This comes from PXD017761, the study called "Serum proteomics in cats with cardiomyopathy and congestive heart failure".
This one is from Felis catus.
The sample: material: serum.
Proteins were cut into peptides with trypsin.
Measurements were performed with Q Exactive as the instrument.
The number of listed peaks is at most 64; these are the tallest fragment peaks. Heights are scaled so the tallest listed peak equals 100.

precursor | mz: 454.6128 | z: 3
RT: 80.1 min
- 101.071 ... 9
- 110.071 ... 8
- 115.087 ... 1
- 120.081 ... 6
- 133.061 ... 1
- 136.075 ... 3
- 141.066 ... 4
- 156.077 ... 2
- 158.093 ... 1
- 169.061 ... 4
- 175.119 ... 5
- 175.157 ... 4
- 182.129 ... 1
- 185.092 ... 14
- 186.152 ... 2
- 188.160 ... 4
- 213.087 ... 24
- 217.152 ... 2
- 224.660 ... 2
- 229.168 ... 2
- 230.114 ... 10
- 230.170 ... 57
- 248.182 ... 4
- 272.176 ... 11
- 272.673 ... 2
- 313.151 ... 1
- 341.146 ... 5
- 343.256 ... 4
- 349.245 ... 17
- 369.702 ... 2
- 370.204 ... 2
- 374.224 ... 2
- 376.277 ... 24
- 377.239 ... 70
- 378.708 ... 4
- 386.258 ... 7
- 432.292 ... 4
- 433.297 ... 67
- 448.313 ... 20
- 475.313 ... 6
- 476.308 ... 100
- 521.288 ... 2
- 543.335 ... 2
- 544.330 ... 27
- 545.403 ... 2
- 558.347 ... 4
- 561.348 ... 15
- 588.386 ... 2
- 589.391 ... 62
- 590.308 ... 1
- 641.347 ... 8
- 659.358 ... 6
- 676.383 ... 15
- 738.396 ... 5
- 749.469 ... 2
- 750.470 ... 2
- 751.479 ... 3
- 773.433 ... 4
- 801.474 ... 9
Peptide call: [TMT6plex]-FVLPDQGK[TMT6plex] (confidence 99%)
Modified residues: a TMT 6/10/11-plex tag on the N-terminus and a TMT 6/10/11-plex tag on K8
Chemical formula: C58[13C]8H106N12[15N]2O16
Bonds covered: 7 of 7
Protein match: Serpin domain-containing protein (SERPINA4, A0ABI7Y024)
Position in protein: 343-350
Order taken from the database: none
Peak annotations:
imm(Q): 101.071
imm(F): 120.081
int(PD-28): 185.092
int(PD): 213.087
y(2)^2+: 217.152
tag ion: 230.170
int(PDQ): 341.146
a(1): 349.245
y(1): 376.277
b(1): 377.239
y(5)-17^2+: 378.708
y(2): 433.297
a(2): 448.313
b(2): 476.308
y(3)-17: 544.330
b(3): 589.391
y(4)-17: 659.358
y(4): 676.383
y(5): 773.433
b(5): 801.474